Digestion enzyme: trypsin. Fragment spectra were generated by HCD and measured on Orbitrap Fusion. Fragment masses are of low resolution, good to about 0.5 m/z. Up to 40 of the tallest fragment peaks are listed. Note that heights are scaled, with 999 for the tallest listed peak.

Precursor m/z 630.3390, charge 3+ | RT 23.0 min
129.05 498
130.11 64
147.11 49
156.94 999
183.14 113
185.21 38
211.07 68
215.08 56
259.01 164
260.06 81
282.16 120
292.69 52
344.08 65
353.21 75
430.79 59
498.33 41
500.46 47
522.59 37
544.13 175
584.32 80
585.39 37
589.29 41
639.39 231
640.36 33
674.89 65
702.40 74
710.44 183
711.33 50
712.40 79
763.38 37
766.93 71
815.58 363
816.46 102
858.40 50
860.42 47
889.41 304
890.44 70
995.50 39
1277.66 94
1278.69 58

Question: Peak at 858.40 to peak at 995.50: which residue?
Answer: Measured gap 137.10 versus residue mass 137.06: a match to histidine (H).

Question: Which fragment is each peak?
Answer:
mz,ion
147.11,y1
589.29,y5
702.40,y6
858.40,y8
995.50,y9
498.33,y9++
1277.66,y12
639.39,y12++
674.89,y13++
710.44,y14++
766.93,y15++
815.58,y16++
544.13,y16+++
129.05,y1-H2O
259.01,y2-NH3
763.38,b8-NH3
584.32,a6
1278.69,y12 isotope

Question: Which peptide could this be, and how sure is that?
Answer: MKPLAAPANHGVLGQQEK (0.99)